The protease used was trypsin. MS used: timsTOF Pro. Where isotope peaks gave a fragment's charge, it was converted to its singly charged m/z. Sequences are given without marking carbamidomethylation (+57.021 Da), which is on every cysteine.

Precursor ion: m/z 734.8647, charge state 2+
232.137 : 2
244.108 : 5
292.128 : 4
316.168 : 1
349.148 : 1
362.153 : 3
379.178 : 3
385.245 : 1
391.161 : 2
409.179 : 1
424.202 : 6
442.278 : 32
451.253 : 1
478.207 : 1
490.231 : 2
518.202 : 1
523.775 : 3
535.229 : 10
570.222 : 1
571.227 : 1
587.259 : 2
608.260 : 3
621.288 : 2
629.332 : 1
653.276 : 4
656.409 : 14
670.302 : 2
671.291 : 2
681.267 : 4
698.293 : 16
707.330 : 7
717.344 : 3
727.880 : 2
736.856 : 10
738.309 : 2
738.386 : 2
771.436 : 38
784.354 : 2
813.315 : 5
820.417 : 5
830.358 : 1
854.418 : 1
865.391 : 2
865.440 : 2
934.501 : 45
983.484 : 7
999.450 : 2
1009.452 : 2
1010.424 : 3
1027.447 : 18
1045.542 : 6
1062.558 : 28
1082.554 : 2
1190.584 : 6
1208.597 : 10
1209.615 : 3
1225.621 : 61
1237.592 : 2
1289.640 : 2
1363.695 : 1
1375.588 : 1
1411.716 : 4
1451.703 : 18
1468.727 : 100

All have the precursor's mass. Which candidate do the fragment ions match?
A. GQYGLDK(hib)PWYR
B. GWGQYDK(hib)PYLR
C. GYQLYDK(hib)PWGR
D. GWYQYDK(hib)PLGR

Final answer: D, GWYQYDK(hib)PLGR.

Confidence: 90%
Labelled peaks:
parent 1468.727
y9 1225.621
y7 934.501
y6 771.436
y4 442.278
y8 1062.558
b7 1027.447
b5 698.293
y5 656.409
y9-NH3 1208.597
b4 535.229
b2 244.108
b6 813.315
internal-YQ 292.128
b5-NH3 681.267
a3 379.178
b7-NH3 1010.424
a5 670.302
y2 232.137
internal-QYDK(hib) 621.288
b9 1237.592
b4-NH3 518.202
internal-YQYD 570.222
internal-WYQ 478.207